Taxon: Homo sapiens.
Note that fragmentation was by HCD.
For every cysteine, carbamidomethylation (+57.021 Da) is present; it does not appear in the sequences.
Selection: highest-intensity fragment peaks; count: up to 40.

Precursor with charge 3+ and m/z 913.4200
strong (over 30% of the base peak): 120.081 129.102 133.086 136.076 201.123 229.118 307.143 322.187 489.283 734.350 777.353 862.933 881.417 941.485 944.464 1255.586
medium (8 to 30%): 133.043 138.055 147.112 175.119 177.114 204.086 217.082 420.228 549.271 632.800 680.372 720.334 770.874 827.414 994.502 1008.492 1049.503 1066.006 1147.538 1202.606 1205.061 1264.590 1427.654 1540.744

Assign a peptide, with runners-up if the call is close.
VETDYDQYALLYSQGSKGPGEDFR - 90%

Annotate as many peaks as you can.
175.119,y_1
322.187,y_2
720.334,y_6
777.353,y_7
1049.503,y_10
1264.590,y_12
632.800,y_12 2+
1427.654,y_13
1540.744,y_14
770.874,y_14 2+
827.414,y_15 2+
862.933,y_16 2+
944.464,y_17 2+
1008.492,y_18 2+
1066.006,y_19 2+
1147.538,y_20 2+
1205.061,y_21 2+
1255.586,y_22 2+
229.118,b_2
201.123,a_2
217.082,int(TD)
120.081,imm. F
136.076,imm. Y

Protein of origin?
Prostaglandin-H2 D-isomerase (PTGDS, P41222), residues 121 to 144.

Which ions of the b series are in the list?
b2.